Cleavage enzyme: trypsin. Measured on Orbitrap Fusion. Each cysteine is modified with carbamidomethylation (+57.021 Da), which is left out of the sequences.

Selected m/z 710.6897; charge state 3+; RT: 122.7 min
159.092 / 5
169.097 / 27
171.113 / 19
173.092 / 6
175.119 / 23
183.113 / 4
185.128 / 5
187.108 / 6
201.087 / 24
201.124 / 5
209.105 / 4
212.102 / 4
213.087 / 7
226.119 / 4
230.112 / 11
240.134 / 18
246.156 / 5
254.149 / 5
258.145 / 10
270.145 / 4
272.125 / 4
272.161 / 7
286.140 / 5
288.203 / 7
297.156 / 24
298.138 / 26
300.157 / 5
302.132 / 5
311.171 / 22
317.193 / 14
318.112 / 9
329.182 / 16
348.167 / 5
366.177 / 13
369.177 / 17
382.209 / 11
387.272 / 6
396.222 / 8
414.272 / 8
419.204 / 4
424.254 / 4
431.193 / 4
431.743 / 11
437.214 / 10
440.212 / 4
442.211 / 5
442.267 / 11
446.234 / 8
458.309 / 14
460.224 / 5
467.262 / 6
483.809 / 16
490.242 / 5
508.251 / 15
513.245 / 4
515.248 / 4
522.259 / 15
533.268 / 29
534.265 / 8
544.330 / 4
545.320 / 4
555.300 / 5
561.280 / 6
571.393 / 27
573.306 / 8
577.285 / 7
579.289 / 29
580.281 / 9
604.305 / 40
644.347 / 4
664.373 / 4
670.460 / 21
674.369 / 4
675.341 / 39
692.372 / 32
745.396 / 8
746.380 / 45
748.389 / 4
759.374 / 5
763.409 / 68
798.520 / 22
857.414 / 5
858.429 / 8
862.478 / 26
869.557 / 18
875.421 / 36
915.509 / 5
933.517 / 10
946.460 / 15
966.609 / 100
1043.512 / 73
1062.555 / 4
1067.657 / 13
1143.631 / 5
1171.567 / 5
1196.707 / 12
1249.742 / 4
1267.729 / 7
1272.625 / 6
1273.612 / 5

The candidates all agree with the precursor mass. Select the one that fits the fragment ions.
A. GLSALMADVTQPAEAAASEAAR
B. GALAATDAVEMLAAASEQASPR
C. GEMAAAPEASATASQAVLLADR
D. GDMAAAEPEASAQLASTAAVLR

GLSALMADVTQPAEAAASEAAR (A).

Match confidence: almost certain
Peaks accounted for: y1+ +R = 175.119, y2+ +A = 246.156, y3+ +A = 317.193, y4+ +E = 446.234, y5+ +S = 533.268, y6+ +A = 604.305, y7+ +A = 675.341, y8+ +A = 746.380, y9+ +E = 875.421, y10+ +A = 946.460, y11+ +P = 1043.512, y11++ = 522.259, y12+ +Q = 1171.567, y13+ +T = 1272.625, b2+ +GL = 171.113, b3+ +S = 258.145, b4+ +A = 329.182, b5+ +L = 442.267, b6+ +M = 573.306, b7+ +A = 644.347, b8+ +D = 759.374, y9-H2O+ = 857.414, y12-H2O++ = 577.285, b3-H2O+ = 240.134, b4-H2O+ = 311.171, b5-H2O+ = 424.254, b6-H2O+ = 555.300, a5+ = 414.272, AAS-H2O internal = 212.102, AAS internal = 230.112, LSA-H2O internal = 254.149, AEA internal = 272.125, LSA internal = 272.161, ADV internal = 286.140, QPA internal = 297.156, PAE internal = 298.138, MAD internal = 318.112, PAEA internal = 369.177, LMAD internal = 431.193, PAEAA internal = 440.212
Looks chimeric with: EVHAAALAVAETPAQVIAVLR, 3+, precursor 710.41. Ions: y2+ = 288.203, b3+ = 366.177, y3+ = 387.272, b4+ = 437.214, y4+ = 458.309, b5+ = 508.251, y5+ = 571.393, b6+ = 579.289, y6+ = 670.460, b7+ = 692.372, b8+ = 763.409, y7+ = 798.520, b9+ = 862.478, y8+ = 869.557, b10+ = 933.517, y9+ = 966.609, b11+ = 1062.555, y10+ = 1067.657, y11+ = 1196.707, y12+ = 1267.729